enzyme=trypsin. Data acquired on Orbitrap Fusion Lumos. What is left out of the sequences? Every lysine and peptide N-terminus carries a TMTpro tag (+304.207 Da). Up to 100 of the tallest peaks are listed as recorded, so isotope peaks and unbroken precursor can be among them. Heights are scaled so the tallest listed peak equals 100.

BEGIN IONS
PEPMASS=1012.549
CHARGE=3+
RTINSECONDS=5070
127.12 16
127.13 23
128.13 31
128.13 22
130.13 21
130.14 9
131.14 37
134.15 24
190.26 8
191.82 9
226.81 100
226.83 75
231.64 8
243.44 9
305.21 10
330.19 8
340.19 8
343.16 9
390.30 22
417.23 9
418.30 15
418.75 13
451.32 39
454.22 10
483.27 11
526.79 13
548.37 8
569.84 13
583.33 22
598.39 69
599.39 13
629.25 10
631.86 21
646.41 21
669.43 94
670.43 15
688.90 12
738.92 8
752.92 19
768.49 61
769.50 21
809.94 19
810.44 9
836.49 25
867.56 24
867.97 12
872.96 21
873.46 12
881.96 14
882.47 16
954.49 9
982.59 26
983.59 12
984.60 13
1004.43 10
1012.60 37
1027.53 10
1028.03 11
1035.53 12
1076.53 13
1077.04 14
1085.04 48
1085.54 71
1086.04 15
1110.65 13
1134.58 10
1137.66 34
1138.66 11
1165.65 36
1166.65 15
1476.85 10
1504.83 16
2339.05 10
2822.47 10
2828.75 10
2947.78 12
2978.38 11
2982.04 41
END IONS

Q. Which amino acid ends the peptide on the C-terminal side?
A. Lysine, symbol K.

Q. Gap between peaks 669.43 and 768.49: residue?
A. Delta = 99.06; match: valine (V) (residue mass 99.07).

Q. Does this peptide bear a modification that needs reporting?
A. Modifications to report: none.

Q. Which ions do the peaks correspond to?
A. 451.32 y1, 598.39 y2, 669.43 y3, 768.49 y4, 867.56 y5, 982.59 y6, 1110.65 y7, 836.49 b4, 418.75 b4(2+), 483.27 b5(2+), 526.79 b6(2+), 1165.65 b7, 583.33 b7(2+), 631.86 b8(2+), 1504.83 b10, 752.92 b10(2+), 809.94 b11(2+), 881.96 b13(2+), 1027.53 b15(2+), 1085.04 b16(2+), 1134.58 b17(2+), 1035.53 b6-NH3, 872.96 b13-H2O(2+), 954.49 b14-H2O(2+), 1076.53 b16-NH3(2+), 1137.66 a7, 340.19 PLE internal, 305.21 tag ion, 127.12 reporter, 127.13 reporter, 128.13 reporter, 128.13 reporter, 130.13 reporter, 130.14 reporter, 131.14 reporter, 134.15 reporter, 599.39 y2 M+1, 670.43 y3 M+1, 769.50 y4 M+1, 810.44 b11(2+) M+1, 873.46 b13-H2O(2+) M+1, 983.59 y6 M+1, 1028.03 b15(2+) M+1, 1085.54 b16(2+) M+1, 1086.04 b16(2+) M+2, 1138.66 a7 M+1, 1166.65 b7 M+1

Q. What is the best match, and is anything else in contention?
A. RFLDESLPLENGSYQDVVAFK
Probability correct: 99%

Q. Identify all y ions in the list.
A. y1, y2, y3, y4, y5, y6 and y7.

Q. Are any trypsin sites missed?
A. Count: 1. Location: after R1.

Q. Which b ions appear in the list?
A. b4, b5, b6, b7, b8, b10, b11, b13, b15, b16 and b17.